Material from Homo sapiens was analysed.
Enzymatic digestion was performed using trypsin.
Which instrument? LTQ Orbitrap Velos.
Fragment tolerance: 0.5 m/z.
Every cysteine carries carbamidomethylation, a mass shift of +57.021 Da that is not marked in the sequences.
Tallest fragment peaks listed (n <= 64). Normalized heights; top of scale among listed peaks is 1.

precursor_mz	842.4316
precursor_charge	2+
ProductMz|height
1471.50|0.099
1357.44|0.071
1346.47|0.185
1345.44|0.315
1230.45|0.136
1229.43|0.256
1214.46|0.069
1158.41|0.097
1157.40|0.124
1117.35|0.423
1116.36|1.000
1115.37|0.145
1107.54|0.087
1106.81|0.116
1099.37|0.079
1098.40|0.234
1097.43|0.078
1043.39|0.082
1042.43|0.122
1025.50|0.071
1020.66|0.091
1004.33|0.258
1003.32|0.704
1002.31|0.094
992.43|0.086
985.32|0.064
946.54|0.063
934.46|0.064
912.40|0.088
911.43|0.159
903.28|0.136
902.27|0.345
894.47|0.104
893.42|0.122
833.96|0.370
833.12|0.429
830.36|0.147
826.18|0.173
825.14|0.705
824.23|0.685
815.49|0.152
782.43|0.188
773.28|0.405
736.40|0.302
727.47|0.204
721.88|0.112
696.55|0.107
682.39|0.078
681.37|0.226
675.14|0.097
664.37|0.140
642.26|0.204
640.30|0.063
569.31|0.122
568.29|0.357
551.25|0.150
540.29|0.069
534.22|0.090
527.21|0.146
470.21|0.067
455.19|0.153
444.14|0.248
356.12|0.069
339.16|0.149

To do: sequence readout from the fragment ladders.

The precursor m/z of 842.4316 at charge 2+ translates to a neutral mass of 1682.849 Da.

Reading from the C-terminal end, the y series starts at water plus a proton (19.018):
y? 339.16: +320.14 = possibly C(+57.02) + C(+57.02)
y? 470.21: +131.05 = M
y? 527.21: +57.00 = G
y? 642.26: +115.05 = D
y? 773.28: +131.02 = M
y? 902.27: +128.99 = E
y? 1003.32: +101.05 = T
y? 1116.36: +113.04 = L/I
y? 1229.43: +113.07 = L/I
y? 1357.44: +128.01 = K/Q
y? 1471.50: +114.06 = N
Difference between MH+ and the last y ion: 212.36 = tentatively D + P, or L/I + V, order unknown

Here is the b series, read from the N-terminus and starting from a proton (1.007):
b? 455.19: +454.18 = an unread stretch
b? 568.29: +113.10 = L/I
b? 681.37: +113.08 = L/I
b? 782.43: +101.06 = T
b? 911.43: +129.00 = E
b? 1042.43: +131.00 = M
b? 1157.40: +114.97 = D
b? 1214.46: +57.06 = G
b? 1345.44: +130.98 = M
MH+ minus water minus the last b ion: 320.41 = possibly C(+57.02) + C(+57.02)

The steps fix [212.36]N(K/Q)LLTEMDGM[320.14], where a mass stands for residues that they leave open. L = Leu or Ile.

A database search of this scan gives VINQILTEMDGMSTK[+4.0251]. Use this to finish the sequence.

- VI: calculated 212.152, observed 212.36
- STK[+4.0251]: calculated 320.200, observed 320.14
The peptide's calculated mass is 1682.852 Da.

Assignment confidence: 99%
Ions assigned:
339.16 y3
455.19 b4
470.21 y4
527.21 y5
540.29 a5
551.25 b5-NH3
568.29 b5
569.31 b5 isotope
642.26 y6
664.37 b6-NH3
681.37 b6
682.39 b6 isotope
727.47 y13-H2O 2+
736.40 y13 2+
773.28 y7
782.43 b7
833.12 prec-H2O 2+
893.42 b8-H2O
902.27 y8
903.28 y8 isotope
911.43 b8
912.40 b8 isotope
985.32 y9-H2O
1003.32 y9
1004.33 y9 isotope
1025.50 b9-NH3
1042.43 b9
1043.39 b9 isotope
1098.40 y10-H2O
1116.36 y10
1117.35 y10 isotope
1157.40 b10
1158.41 b10 isotope
1214.46 b11
1229.43 y11
1230.45 y11 isotope
1345.44 b12
1346.47 b12 isotope
1357.44 y12
1471.50 y13